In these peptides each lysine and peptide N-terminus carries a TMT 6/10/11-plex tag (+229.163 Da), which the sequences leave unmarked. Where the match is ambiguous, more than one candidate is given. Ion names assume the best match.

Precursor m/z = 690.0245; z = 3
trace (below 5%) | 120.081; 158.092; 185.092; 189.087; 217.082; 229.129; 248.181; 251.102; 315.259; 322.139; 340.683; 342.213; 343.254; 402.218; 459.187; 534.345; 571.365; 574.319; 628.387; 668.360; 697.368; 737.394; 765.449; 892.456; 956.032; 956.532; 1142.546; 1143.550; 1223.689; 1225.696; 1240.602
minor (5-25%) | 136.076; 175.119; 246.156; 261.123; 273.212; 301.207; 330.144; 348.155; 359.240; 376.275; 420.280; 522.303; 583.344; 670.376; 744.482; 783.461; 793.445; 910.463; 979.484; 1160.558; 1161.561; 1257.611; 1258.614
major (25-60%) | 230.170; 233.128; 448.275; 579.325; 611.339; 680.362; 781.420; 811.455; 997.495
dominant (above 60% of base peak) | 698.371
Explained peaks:
imm F: 120.081
imm Y: 136.076
y1-NH3: 158.092
y1: 175.119
SE-CO internal: 189.087
SE internal: 217.082
y2-NH3: 229.129
tag ion: 230.170
PY-CO internal: 233.128
y2: 246.156
YS internal: 251.102
PY internal: 261.123
a1: 273.212
b1: 301.207
TGY internal: 322.139
PYS-H2O internal: 330.144
y3-NH3: 342.213
PYS internal: 348.155
y3: 359.240
a2: 420.280
b2: 448.275
y4: 522.303
y5: 579.325
a3: 583.344
b3: 611.339
a4: 670.376
b4: 698.371
y7: 781.420
a5: 783.461
b5-H2O: 793.445
b5: 811.455
y8-H2O: 892.456
y8: 910.463
y9-H2O: 979.484
y9: 997.495
y10-H2O: 1142.546
y10-H2O iso1: 1143.550
y10: 1160.558
y10 iso1: 1161.561
y11: 1257.611
y11 iso1: 1258.614
Peptide candidates:
1) AFYSLPYSETTGYLAR (almost certain)
PTMs: only the fixed ones | Calculated monoisotopic mass: 2067.0516 Da | Intensity explained: 83% | Cleavages seen: 14 of 15 | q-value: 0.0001 | Order not shown by the fragments: none

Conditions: Species: Drosophila melanogaster. The sample: run type: fraction series; strain: w1118; material: thorax (skeletal muscle), male; mixed conditions: age 1 week and 8 weeks; fraction: 6. Enzyme used for proteolysis: trypsin. MS instrument: Orbitrap Fusion | fragmentation: HCD.